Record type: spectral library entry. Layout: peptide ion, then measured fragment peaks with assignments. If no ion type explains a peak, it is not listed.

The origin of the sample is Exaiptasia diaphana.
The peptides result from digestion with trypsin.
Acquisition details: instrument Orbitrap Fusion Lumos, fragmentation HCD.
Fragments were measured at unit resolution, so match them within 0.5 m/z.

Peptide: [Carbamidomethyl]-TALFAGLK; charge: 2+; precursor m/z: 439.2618
120.12 / 100 [F immonium]
129.10 / 73 [y1-H2O]
131.10 / 63 [a1]
147.07 / 39 [y1]
159.03 / 57 [b1]
230.06 / 30 [b2]
260.12 / 19 [y2]
430.42 / 16 [precursor-H2O^2]
535.25 / 27 [y5]
648.32 / 19 [y6]
719.37 / 27 [y7]
Est. probability: 85%

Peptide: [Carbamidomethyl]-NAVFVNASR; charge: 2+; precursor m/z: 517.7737
120.05 / 34 [F immonium]
157.05 / 24 [y1-H2O]
172.06 / 29 [b1]
175.11 / 38 [y1]
215.06 / 61 [a2]
243.03 / 68 [b2]
447.24 / 35 [y4]
546.22 / 39 [y5]
693.28 / 100 [y6]
694.22 / 43 [y6 iso1]
792.33 / 93 [y7]
793.34 / 48 [y7 iso1]
Est. probability: 85%